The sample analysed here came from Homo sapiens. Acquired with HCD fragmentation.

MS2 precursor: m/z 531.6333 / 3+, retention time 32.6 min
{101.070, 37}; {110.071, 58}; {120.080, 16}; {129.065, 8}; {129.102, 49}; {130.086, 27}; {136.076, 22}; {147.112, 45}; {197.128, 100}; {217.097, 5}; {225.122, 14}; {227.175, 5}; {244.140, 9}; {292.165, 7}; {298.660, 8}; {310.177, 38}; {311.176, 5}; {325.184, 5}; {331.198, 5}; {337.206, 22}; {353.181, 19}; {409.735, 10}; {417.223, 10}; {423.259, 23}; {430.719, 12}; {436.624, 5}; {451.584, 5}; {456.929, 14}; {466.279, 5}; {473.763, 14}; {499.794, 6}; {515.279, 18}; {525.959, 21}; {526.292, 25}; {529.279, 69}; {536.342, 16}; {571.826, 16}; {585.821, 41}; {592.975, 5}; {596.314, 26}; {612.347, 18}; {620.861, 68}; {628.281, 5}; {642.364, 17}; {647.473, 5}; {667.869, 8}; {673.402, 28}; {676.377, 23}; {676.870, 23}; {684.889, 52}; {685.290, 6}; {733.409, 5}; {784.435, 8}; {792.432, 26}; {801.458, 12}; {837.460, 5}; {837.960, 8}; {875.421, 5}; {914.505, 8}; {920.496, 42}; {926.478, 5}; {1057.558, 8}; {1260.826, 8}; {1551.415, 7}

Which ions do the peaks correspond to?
{"147.11": "y1", "310.18": "y2", "423.26": "y3", "536.34": "y4", "673.40": "y5", "337.21": "y5^2", "801.46": "y6", "620.86": "y10^2", "684.89": "y11^2", "456.93": "y11^3", "225.12": "b2", "353.18": "b3", "596.31": "b5", "298.66": "b5^2", "792.43": "b7", "920.50": "b8", "1057.56": "b9", "529.28": "b9^2", "585.82": "b10^2", "642.36": "b11^2", "129.10": "y1-H2O", "130.09": "y1-NH3", "292.17": "y2-H2O", "784.44": "y6-NH3", "612.35": "y10-NH3^2", "676.38": "y11-NH3^2", "197.13": "a2", "325.18": "a3", "525.96": "prec-NH3^3", "227.18": "internal-LI", "244.14": "internal-SR", "101.07": "imm. Q", "110.07": "imm. H", "136.08": "imm. Y", "526.29": "prec-NH3^3 iso1"}

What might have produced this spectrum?
1. (-17.03)-QIQSRPVQHLIYK (99%)